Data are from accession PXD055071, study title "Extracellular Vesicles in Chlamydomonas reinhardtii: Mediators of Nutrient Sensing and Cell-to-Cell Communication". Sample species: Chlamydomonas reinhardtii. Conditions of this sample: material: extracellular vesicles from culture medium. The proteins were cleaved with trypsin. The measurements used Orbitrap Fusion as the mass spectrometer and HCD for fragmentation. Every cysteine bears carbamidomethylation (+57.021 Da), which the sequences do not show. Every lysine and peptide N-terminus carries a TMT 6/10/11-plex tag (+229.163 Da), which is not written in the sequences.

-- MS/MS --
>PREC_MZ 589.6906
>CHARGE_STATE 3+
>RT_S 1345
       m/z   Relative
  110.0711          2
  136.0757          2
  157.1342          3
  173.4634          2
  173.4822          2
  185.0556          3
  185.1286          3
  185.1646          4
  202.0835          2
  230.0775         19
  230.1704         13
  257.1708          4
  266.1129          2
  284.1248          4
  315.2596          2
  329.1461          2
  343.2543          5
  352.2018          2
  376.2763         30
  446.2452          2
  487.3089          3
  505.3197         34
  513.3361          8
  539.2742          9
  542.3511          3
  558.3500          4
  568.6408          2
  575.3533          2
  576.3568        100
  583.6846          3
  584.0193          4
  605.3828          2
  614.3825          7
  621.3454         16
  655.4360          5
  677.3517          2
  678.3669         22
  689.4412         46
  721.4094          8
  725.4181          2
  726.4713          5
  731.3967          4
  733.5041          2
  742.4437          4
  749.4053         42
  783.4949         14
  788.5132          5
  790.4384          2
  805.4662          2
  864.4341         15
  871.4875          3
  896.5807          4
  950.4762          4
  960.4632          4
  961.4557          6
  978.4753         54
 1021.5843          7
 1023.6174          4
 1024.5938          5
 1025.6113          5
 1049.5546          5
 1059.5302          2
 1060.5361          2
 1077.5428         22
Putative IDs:
  GVVGLAGLEQTHK - near certain, 99%
Modified residues: only the fixed ones; Molecular formula: C73[13C]8H137N19[15N]2O22; Calculated monoisotopic mass: 1766.0456 Da; Matched intensity: 19%; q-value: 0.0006; Protein: Uncharacterized protein (CHLRE_07g349200v5, A0A2K3DL49); Position in protein: 22-34; Organism: Chlamydomonas reinhardtii; Precursor neutral mass: 1766.050 Da; Order not shown by the fragments: G1-G4
Peak assignments: {"110.0711": "immonium H", "230.1704": "whole tag", "257.1708": "y2++", "376.2763": "y1", "513.3361": "y2", "542.3511": "b4", "583.6846": "precursor-H2O+++", "584.0193": "precursor-NH3+++", "614.3825": "y3", "655.4360": "b5", "725.4181": "y4-NH3", "726.4713": "b6", "742.4437": "y4", "783.4949": "b7", "871.4875": "y5", "896.5807": "b8", "1025.6113": "b9"}